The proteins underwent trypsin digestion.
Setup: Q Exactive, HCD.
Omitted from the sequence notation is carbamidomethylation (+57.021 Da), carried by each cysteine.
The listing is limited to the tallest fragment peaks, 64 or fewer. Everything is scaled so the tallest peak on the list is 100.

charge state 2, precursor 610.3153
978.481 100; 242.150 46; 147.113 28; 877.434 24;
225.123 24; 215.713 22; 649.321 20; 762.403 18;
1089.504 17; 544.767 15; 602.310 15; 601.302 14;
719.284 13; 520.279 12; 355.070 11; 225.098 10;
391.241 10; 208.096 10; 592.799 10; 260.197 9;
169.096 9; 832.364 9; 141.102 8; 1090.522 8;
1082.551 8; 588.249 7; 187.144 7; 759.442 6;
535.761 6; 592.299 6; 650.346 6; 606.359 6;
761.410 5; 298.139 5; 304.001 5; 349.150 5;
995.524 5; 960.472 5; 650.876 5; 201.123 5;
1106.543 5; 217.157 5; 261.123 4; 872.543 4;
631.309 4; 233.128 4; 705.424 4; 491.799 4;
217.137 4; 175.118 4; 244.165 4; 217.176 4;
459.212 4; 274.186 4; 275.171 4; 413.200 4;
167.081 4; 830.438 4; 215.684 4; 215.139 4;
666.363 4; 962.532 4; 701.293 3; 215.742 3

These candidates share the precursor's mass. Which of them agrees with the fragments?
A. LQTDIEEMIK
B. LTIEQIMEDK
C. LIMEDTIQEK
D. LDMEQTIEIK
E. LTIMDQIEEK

Candidate A. Per candidate, the matched b and y ions number 10 for A, 3 for B, 2 for C, 3 for D and 3 for E.

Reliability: firm
Peaks accounted for:
m/z 147.11: y1
m/z 225.12: b2-NH3
m/z 242.15: b2
m/z 260.20: y2
m/z 391.24: y3
m/z 520.28: y4
m/z 544.77: y9-H2O²⁺
m/z 631.31: y5-H2O
m/z 649.32: y5
m/z 762.40: y6
m/z 877.43: y7
m/z 960.47: y8-H2O
m/z 978.48: y8
m/z 1089.50: y9-NH3
m/z 1106.54: y9